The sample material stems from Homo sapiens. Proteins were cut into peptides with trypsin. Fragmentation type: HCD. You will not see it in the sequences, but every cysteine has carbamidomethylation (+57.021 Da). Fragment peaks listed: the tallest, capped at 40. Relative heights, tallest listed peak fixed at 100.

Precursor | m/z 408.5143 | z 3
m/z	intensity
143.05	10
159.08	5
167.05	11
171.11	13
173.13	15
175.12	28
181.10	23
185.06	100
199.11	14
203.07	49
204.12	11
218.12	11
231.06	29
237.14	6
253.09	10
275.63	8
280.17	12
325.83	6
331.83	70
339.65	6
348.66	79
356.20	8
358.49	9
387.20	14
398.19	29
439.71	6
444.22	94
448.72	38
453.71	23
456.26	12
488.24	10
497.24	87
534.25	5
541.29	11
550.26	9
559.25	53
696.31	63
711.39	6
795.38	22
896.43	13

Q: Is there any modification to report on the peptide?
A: None to report.

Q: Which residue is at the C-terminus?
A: Residue: arginine (R).

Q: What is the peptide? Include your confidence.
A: DDPTVHDGPDR (0.99)

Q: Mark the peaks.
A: y1 at 175.12; y3 at 387.20; y4 at 444.22; y5 at 559.25; y6 at 696.31; y6²⁺ at 348.66; y7 at 795.38; y7²⁺ at 398.19; y8 at 896.43; y8²⁺ at 448.72; y9²⁺ at 497.24; y9³⁺ at 331.83; b2 at 231.06; y6-H2O²⁺ at 339.65; y8-H2O²⁺ at 439.71; y9-H2O²⁺ at 488.24; a2 at 203.07; int(PT-CO) at 171.11; int(PT-H2O) at 181.10; int(PT) at 199.11; int(VH) at 237.14; int(HD) at 253.09; int(PTVHD) at 550.26